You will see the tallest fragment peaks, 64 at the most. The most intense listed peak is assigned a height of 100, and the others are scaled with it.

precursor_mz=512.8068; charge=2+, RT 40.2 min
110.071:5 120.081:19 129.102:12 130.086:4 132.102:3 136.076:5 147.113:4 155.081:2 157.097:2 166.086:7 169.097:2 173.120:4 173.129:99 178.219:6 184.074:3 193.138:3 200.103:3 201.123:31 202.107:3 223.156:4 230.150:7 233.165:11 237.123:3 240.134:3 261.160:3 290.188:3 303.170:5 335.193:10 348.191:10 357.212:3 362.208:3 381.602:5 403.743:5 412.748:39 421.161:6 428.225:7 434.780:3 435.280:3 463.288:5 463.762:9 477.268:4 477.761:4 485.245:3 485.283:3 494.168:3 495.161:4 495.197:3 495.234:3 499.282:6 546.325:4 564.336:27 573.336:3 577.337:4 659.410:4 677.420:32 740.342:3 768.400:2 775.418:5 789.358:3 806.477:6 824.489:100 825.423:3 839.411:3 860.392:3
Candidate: SIFLTKSTK
Confidence in the match: very strong
Modified residues: none | Formula: C47H81N11O14 | Calculated monoisotopic mass: 1023.5964 Da | Mass error: +2.5 ppm | Neutral mass: 1023.599 Da | Order not shown by the fragments: S1-I2, S7-T8
Peak annotations: y1 147.113 | y3 335.193 | y4 463.288 | y5 564.336 | y6 677.420 | y7 824.489 | y7++ 412.748 | b2 201.123 | b3 348.191 | y1-H2O 129.102 | y1-NH3 130.086 | y2-H2O 230.150 | y5-H2O 546.325 | y6-H2O 659.410 | y7-H2O 806.477 | y7-H2O++ 403.743 | a2 173.129 | int. IF-CO 233.165 | int. IF 261.160 | int. FLT 362.208 | imm. F 120.081

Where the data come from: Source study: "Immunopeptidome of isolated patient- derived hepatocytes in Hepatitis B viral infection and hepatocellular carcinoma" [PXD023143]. The analysed material came from Homo sapiens. Experimental condition: extract: HLA-I bound peptides (immunoprecipitation). No digest: the peptides were measured without adding a protease. Instrument: Orbitrap Fusion Lumos (fragmentation by HCD).